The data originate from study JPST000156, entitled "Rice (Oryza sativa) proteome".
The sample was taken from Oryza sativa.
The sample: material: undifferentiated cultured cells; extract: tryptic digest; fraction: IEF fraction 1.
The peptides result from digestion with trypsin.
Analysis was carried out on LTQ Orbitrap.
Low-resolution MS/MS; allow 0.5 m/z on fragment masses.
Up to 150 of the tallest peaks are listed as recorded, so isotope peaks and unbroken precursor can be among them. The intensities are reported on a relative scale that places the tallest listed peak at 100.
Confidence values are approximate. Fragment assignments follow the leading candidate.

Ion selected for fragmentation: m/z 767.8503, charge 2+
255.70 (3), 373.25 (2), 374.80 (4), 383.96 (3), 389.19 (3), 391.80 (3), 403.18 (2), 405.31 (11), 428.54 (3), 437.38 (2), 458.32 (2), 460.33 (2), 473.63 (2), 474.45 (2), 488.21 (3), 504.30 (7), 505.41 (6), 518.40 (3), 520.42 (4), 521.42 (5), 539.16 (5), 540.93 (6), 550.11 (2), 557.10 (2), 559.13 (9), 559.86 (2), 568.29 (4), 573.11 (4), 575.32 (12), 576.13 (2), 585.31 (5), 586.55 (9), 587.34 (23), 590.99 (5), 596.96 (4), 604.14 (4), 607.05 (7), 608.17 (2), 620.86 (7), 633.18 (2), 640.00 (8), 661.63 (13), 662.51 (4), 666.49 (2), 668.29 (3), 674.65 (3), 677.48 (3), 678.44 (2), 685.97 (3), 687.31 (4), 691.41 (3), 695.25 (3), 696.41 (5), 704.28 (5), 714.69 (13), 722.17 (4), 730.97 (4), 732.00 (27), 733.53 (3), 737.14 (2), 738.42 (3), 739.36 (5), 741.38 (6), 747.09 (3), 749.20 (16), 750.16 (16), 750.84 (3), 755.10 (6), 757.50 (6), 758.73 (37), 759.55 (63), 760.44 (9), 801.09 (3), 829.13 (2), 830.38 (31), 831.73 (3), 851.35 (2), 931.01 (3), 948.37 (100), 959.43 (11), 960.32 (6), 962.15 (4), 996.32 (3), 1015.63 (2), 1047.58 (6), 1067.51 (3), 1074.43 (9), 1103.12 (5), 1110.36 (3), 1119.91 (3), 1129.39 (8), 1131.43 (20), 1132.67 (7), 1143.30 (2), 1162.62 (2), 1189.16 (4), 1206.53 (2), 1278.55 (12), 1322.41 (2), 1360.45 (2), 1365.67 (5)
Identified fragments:
* 691.41 = y_7
* 851.35 = y_8 +C(cam)
* 948.37 = y_9 +P
* 1047.58 = y_10 +V
* 1162.62 = y_11 +D
* 661.63 = y_12++ +C(cam)
* 373.25 = b_3 +VLC(cam)
* 488.21 = b_4 +D
* 587.34 = b_5 +V
* 1360.45 = b_13
* 559.13 = a_5
* 758.73 = precursor-H2O++
Rank 1: VLC(cam)DVPC(cam)SGDGTVR
ID confidence: 99%
Modified residues: carbamidomethylation on C3 and carbamidomethylation on C7 | Chemical formula: C61H103N19O23S2 | Matched intensity: 27% | Backbone bonds with an ion: 7 of 13 | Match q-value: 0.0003